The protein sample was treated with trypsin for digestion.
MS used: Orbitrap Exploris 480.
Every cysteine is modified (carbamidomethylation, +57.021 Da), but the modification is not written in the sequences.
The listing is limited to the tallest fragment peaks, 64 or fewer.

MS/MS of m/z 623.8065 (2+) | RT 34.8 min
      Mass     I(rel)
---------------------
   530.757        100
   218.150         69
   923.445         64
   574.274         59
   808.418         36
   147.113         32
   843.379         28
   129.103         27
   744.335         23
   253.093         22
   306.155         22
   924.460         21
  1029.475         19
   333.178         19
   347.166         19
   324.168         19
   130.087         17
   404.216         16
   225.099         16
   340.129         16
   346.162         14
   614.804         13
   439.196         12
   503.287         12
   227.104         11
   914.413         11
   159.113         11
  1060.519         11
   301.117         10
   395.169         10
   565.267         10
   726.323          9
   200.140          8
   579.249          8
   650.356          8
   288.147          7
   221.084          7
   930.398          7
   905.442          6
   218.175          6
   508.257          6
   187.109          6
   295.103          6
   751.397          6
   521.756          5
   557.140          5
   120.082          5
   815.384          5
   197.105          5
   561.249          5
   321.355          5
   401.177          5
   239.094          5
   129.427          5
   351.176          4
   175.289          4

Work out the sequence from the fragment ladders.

Converting the precursor at m/z 623.8065 (2+) to neutral mass gives 1245.598 Da.

The y series is read from the C-terminus and starts from water plus a proton (19.018):
y1 147.113: +128.095 = K
y2 218.150: +71.037 = A
y3 333.178: +115.028 = D
y4 404.216: +71.038 = A
y5 503.287: +99.071 = V
y6 650.356: +147.069 = F
y7 751.397: +101.041 = T
y8 808.418: +57.021 = G
y9 923.445: +115.027 = D
y10 1060.519: +137.074 = H
Delta mass, final y ion to intact peptide (MH+): 186.09 = a gap consistent with W, or S + V

b fragments, read from the N-terminus, starting with one proton (1.007):
b2 187.109: +186.102 = a gap consistent with S + V
b3 324.168: +137.059 = H
b4 439.196: +115.028 = D
b(n) 744.335: +305.139 = a gap, left open
b(n) 1029.475: +285.140 = a gap consistent with E + R, or V + W
Subtract the last b ion from the whole peptide (MH+, less water): 199.12 = a gap consistent with A + K

The steps fix [gap 186.102]HDGTFVADAK, where a mass stands for residues that they leave open.

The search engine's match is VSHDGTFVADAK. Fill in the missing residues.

186.102: VS, 186.100 by calculation
Whole peptide: calculated 1245.599 Da, measured 1245.598.

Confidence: 0.99
Annotated peaks: 120.082 [immonium F], 129.103 [y1-H2O], 130.087 [y1-NH3], 147.113 [y1], 159.113 [a2], 187.109 [b2], 197.105 [int. SH-CO], 200.140 [y2-H2O], 218.150 [y2], 225.099 [int. SH], 253.093 [int. HD], 306.155 [b3-H2O], 324.168 [b3], 333.178 [y3], 340.129 [int. SHD], 404.216 [y4], 439.196 [b4], 503.287 [y5], 521.756 [y10-H2O^2], 530.757 [y10^2], 565.267 [y11-H2O^2], 574.274 [y11^2], 579.249 [b6-H2O], 614.804 [precursor-H2O^2], 650.356 [y6], 726.323 [b7-H2O], 744.335 [b7], 751.397 [y7], 808.418 [y8], 905.442 [y9-H2O], 923.445 [y9], 1029.475 [b10], 1060.519 [y10]